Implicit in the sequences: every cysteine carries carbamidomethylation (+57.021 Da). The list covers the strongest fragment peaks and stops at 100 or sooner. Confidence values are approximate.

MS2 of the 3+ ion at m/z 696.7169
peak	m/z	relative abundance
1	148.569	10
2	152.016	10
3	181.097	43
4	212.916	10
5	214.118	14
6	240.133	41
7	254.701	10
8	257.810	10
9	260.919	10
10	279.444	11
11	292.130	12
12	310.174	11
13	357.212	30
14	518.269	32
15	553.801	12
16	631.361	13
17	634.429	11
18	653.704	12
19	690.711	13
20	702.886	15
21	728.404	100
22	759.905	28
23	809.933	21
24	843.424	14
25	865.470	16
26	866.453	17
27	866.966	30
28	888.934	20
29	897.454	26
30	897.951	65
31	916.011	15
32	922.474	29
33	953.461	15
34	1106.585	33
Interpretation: EKVNVNGGAIALGHPIGASGAR 0.90
Mods: none
Error: +2.5 ppm
Intensity explained: 54%
Protein: acetyl-CoA C-acetyltransferase (BATR1942_10390, A0ABM5LYN8)
Residues: 336-357
Neutral mass: 2087.129 Da
Ions assigned:
int VN: 214.118
b2-18: 240.133
b3: 357.212
y6: 518.269
y12(2+): 553.801
y7: 631.361
prec-18(3+): 690.711
y16(2+): 702.886
y8: 728.404
y17(2+): 759.905
y9: 865.470
y19(2+): 866.453
y20(2+): 916.011
y10: 922.474
y12: 1106.585

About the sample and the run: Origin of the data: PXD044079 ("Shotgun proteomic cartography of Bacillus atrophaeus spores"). In terms of species, the sample is from Bacillus atrophaeus ATCC 9372. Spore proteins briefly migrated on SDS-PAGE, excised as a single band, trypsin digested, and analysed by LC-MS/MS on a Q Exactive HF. Recorded for this sample: strain: ATCC 9372; material: spores; extract: SDS-PAGE single band, trypsin digest. Peptides were produced with trypsin as the protease. MS/MS acquired on Q Exactive HF.